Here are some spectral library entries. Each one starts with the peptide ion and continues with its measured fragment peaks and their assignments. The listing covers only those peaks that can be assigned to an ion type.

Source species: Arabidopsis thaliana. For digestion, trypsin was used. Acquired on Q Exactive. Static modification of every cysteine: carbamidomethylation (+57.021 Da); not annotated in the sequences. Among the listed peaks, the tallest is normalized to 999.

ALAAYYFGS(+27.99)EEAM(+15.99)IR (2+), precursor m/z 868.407
306.145	165	AAY internal
327.206	160	b_4
419.232	73	LAAY internal
490.259	95	b_5
506.278	60	y_4
635.320	26	y_5
653.328	20	b_6
764.358	25	y_6
815.390	36	y_7-CH4SO
872.414	407	y_8-CH4SO
879.392	84	y_7
936.411	666	y_8
1019.482	723	y_9-CH4SO
1083.480	954	y_9
1182.546	964	y_10-CH4SO
1246.545	999	y_10
1345.610	648	y_11-CH4SO
1409.615	681	y_11
1480.632	203	y_12
1487.683	99	y_13-CH4SO
1551.686	106	y_13
ID confidence: 90%